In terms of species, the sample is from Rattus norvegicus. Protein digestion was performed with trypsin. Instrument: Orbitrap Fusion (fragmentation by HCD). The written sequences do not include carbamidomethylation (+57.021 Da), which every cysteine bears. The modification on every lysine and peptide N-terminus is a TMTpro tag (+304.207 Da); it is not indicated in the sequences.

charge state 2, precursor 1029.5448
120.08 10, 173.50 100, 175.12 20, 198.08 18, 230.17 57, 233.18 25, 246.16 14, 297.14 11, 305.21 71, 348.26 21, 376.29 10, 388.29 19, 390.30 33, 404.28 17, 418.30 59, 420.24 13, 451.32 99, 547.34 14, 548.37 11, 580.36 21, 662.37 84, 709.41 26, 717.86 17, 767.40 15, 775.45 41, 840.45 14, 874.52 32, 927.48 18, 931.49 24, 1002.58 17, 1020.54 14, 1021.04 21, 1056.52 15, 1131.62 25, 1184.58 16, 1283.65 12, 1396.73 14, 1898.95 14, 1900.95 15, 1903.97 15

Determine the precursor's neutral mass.
Taking the proton mass 1.00728 off the m/z and then multiplying by 2 gives 2057.075 Da.

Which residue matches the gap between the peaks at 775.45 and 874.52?
The separation is 99.07, consistent with valine (V) at residue mass 99.07.

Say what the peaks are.
* 305.21 = intact tag
* 390.30 = a1
* 418.30 = b1
* 451.32 = y1
* 547.34 = b2
* 580.36 = y2
* 662.37 = b3
* 709.41 = y3
* 775.45 = b4
* 840.45 = y4
* 874.52 = b5
* 927.48 = y5
* 1002.58 = b6
* 1020.54 = prec-H2O^2
* 1021.04 = prec-NH3^2
* 1056.52 = y6
* 1131.62 = b7
* 1184.58 = y7
* 1283.65 = y8
* 1396.73 = y9

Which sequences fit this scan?
LEDLVQESMEEK, probability 90%

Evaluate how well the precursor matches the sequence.
Error in ppm: -4.7 (calculated m/z 1029.5497).